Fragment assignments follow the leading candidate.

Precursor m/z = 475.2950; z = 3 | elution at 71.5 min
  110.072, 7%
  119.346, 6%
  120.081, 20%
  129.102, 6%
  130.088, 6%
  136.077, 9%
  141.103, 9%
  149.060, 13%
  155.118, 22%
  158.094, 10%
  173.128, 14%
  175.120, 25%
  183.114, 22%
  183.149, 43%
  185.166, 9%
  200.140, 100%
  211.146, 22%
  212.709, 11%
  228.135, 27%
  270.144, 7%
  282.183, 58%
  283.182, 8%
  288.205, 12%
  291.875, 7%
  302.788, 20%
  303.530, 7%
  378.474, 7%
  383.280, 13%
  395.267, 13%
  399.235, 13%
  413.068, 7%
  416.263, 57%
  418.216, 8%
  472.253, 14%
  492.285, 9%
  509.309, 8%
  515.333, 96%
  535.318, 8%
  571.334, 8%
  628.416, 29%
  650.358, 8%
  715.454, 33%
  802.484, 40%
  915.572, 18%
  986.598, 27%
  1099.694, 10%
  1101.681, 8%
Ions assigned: 200.140 is a2 | 515.333 is y4 | 282.183 is int. PLA | 416.263 is y3 | 183.149 is int. LP-CO | 802.484 is y7 | 715.454 is y6 | 628.416 is y5 | 986.598 is y9 | 228.135 is b2 | 175.120 is y1 | 211.146 is int. LP | 915.572 is y8 | 395.267 is int. LPLA | 399.235 is y3-NH3 | 288.205 is y2 | 158.094 is y1-NH3 | 1099.694 is y10 | 492.285 is b5-NH3 | 509.309 is b5
Rank 1: NLPLALSSLVQLR (0.99)
Calculated mass: 1422.8558 Da | Error: +5.1 ppm | Intensity explained: 70% | Species: Rattus norvegicus | Precursor neutral mass: 1422.863 Da | Order not shown by the fragments: N1-L2

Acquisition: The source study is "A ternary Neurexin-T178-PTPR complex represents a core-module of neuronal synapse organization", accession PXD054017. The study covers Mus musculus and Rattus norvegicus. Proteins were subjected to digestion with trypsin. Ion dissociation was performed by HCD.